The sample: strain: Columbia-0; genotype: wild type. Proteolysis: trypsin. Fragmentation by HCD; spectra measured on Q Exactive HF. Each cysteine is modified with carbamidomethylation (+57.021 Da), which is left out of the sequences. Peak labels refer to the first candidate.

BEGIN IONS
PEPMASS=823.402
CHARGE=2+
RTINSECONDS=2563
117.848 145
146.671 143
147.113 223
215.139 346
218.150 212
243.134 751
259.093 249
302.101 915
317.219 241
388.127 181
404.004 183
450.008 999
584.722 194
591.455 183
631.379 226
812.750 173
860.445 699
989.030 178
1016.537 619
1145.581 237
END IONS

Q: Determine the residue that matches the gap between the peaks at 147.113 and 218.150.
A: The residue matching the gap of 71.037 is alanine (A), residue mass 71.037.

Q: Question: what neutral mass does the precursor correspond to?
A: 1644.789 Da. Working: subtract the proton mass 1.00728 from the m/z, then multiply by 2.

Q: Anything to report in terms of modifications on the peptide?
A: No, none.

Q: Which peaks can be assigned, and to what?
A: 147.113 y1; 215.139 a2; 218.150 y2; 243.134 b2; 259.093 EE internal; 317.219 y3; 631.379 y6; 860.445 y8; 1016.537 y10; 1145.581 y11

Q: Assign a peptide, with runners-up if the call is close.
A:
#1 IEEEEGVNDQSVVAK (99%)

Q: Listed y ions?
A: y1, y2, y3, y6, y8, y10 and y11.

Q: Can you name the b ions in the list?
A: b2.

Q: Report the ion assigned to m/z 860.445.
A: The annotation at m/z 860.445 is y8, which stands for the last 8 residues (NDQSVVAK), charge 1+.

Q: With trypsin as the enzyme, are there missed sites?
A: None.